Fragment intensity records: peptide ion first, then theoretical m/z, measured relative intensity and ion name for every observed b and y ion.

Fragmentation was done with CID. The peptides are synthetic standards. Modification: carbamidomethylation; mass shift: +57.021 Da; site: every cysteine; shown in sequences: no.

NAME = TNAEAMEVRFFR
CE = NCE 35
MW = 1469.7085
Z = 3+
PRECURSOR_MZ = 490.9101
"Peak m/z","intensity","Ion"
"175.1190","0.3","y1"
"216.0979","13.4","b2"
"235.1315","0.1","y3++"
"287.1350","3.9","b3"
"313.1821","0.4","y4++"
"322.1874","0.2","y2"
"362.7163","8.0","y5++"
"416.1776","2.1","b4"
"427.2376","4.7","y6++"
"469.2558","2.0","y3"
"492.7578","0.8","y7++"
"501.7373","0.2","b9++"
"528.2764","35.7","y8++"
"575.2715","0.1","b10++"
"592.7977","32.3","y9++"
"618.2552","0.3","b6"
"625.3569","0.2","y4"
"628.3162","100.0","y10++"
"685.3377","7.3","y11++"
"724.4253","0.1","y5"
"747.2978","0.6","b7"
"846.3662","0.1","b8"
"853.4679","0.1","y6"
"1149.5358","0.1","b10"
$$$$

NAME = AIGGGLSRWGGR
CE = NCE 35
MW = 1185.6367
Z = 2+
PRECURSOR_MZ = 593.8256
"Peak m/z","intensity","Ion"
"175.1190","4.8","y1"
"185.1284","10.9","b2"
"232.1404","3.6","y2"
"242.1499","5.1","b3"
"289.1619","9.1","y3"
"299.1714","4.0","b4"
"356.1928","9.6","b5"
"359.6908","3.9","y6++"
"416.2328","6.3","y7++"
"444.7436","12.0","y8++"
"469.2769","8.3","b6"
"473.2543","9.1","y9++"
"475.2412","49.9","y4"
"478.2591","3.6","b10++"
"501.7650","100.0","y10++"
"556.3090","5.7","b7"
"558.3071","20.3","y11++"
"631.3423","2.6","y5"
"712.4100","26.2","b8"
"718.3743","5.5","y6"
"831.4584","1.2","y7"
"888.4799","1.5","y8"
"898.4894","5.1","b9"
"945.5013","2.5","y9"
"955.5108","5.5","b10"
"1002.5228","22.4","y10"
"1012.5323","26.2","b11"
"1115.6068","0.3","y11"
$$$$

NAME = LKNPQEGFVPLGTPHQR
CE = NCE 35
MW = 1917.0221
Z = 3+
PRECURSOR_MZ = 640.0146
"Peak m/z","intensity","Ion"
"178.6183","0.1","b3++"
"220.6219","1.1","y3++"
"227.1446","0.7","b4++"
"242.1863","13.5","b2"
"269.1483","5.4","y4++"
"291.1739","0.1","b5++"
"303.1775","4.1","y2"
"319.6721","0.7","y5++"
"348.1828","2.9","y6++"
"356.2292","13.4","b3"
"384.2060","0.5","b7++"
"404.7249","2.0","y7++"
"440.2365","4.5","y3"
"453.2512","100.0","y8++"
"453.2820","100.0","b4"
"457.7402","5.0","b8++"
"502.7854","14.5","y9++"
"507.2744","17.9","b9++"
"537.2892","37.2","y4"
"555.8007","4.7","b10++"
"576.3196","2.5","y10++"
"581.3406","3.3","b5"
"604.8304","7.6","y11++"
"612.3428","6.5","b11++"
"669.3517","3.5","y12++"
"691.3774","7.9","b13++"
"695.3583","49.2","y6"
"710.3832","7.0","b6"
"733.3810","3.9","y13++"
"739.9037","1.0","b14++"
"767.4046","2.0","b7"
"781.9073","71.3","y14++"
"808.4332","23.4","b15++"
"808.4424","23.4","y7"
"838.9288","95.9","y15++"
"872.4625","3.6","b16++"
"902.9763","1.2","y16++"
"905.4952","89.7","y8"
"914.4730","17.6","b8"
"1004.5636","2.9","y9"
"1013.5414","65.7","b9"
"1110.5942","0.6","b10"
"1151.6320","0.4","y10"
"1208.6534","1.0","y11"
"1223.6783","1.4","b11"
"1280.6997","0.8","b12"
"1337.6960","0.6","y12"
"1381.7474","1.4","b13"
"1478.8002","0.1","b14"
$$$$

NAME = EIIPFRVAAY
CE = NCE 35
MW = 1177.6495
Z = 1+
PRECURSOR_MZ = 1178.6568
"Peak m/z","intensity","Ion"
"356.2180","2.5","b3"
"423.2238","0.2","y4"
"453.2708","0.6","b4"
"579.3250","4.7","y5"
"600.3392","2.9","b5"
"726.3933","2.6","y6"
"756.4403","25.6","b6"
"823.4461","24.8","y7"
"855.5087","5.0","b7"
"926.5458","9.2","b8"
"936.5302","7.6","y8"
"997.5829","53.6","b9"
"1049.6143","100.0","y9"
$$$$